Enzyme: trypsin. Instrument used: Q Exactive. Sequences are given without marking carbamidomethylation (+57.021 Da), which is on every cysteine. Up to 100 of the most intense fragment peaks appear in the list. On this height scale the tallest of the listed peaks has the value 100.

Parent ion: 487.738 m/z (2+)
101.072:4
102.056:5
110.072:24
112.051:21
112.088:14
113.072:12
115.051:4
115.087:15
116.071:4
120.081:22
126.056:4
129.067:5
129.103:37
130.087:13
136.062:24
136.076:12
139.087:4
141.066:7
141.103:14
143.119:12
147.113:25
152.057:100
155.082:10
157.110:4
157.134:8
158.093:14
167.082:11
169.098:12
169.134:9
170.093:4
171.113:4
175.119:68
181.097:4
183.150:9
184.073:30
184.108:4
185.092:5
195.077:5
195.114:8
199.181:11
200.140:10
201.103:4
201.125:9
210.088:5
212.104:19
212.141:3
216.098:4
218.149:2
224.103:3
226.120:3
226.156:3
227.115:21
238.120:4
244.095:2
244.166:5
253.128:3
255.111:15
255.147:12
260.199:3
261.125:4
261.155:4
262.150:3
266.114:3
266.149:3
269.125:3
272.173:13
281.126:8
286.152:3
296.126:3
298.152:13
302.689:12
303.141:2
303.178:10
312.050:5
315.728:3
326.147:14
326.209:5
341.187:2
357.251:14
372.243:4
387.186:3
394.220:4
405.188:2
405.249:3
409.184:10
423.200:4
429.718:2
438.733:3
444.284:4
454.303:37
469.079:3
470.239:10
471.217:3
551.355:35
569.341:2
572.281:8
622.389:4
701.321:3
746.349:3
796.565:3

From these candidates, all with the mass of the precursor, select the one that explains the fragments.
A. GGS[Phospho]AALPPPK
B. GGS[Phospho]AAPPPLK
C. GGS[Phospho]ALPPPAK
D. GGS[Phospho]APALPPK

Option: B; peptide: GGS[Phospho]AAPPPLK. Matched b and y ions: 5 for A, 7 for B, 4 for C and 5 for D.

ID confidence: confident, 99%
Annotated peaks: 454.30 [y4]; 129.10 [y1-H2O]; 551.36 [y5]; 184.07 [b3-H3PO4]; 147.11 [y1]; 255.11 [b4-H3PO4]; 326.15 [b5-H3PO4]; 357.25 [y3]; 130.09 [y1-NH3]; 622.39 [y6]; 423.20 [b6-H3PO4]; 115.05 [b2]; 260.20 [y2]